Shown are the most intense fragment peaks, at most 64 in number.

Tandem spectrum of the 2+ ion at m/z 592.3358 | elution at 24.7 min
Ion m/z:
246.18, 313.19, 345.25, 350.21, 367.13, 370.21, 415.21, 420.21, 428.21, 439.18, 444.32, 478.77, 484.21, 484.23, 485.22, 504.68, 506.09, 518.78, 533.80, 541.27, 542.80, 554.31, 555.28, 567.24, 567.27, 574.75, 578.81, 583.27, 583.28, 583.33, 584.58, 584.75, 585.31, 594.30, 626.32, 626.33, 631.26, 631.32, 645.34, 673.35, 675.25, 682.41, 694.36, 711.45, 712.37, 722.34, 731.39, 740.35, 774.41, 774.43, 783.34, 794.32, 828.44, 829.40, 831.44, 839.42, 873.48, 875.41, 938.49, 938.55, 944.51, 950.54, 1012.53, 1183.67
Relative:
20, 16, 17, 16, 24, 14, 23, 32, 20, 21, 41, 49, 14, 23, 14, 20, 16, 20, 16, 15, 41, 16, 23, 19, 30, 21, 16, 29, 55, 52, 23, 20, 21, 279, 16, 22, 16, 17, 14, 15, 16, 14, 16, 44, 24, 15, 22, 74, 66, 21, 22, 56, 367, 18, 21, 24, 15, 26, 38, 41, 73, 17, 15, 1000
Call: VGAKPGDDVVVK, firm
Modified residues: none | Precursor error: -3.2 ppm | Bonds covered: 7 of 11 | From protein: Trigger factor (tig, B8GX17) | Location: 211-222 | Organism: Caulobacter vibrioides | Stretches of unproven order: G2-A3, G6-D8, V11-K12
Labelled peaks: precursor (1183.67) | y8 (828.44) | b8 (740.35) | precursor-H2O^2+ (583.33) | y9^2+ (478.77) | y9-H2O (938.55) | y4 (444.32) | y11^2+ (542.80) | b10 (938.49) | b9^2+ (420.21) | internal-PGDDVV (583.27) | b9 (839.42) | y7 (731.39) | y2 (246.18) | y3 (345.25) | y11-H2O^2+ (533.80) | b8-H2O (722.34)

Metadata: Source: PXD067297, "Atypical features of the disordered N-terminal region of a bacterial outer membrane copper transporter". The sample derives from Caulobacter vibrioides NA1000. The sample: strain: NA1000; medium: PYE. Enzyme: trypsin. Acquired on timsTOF Pro.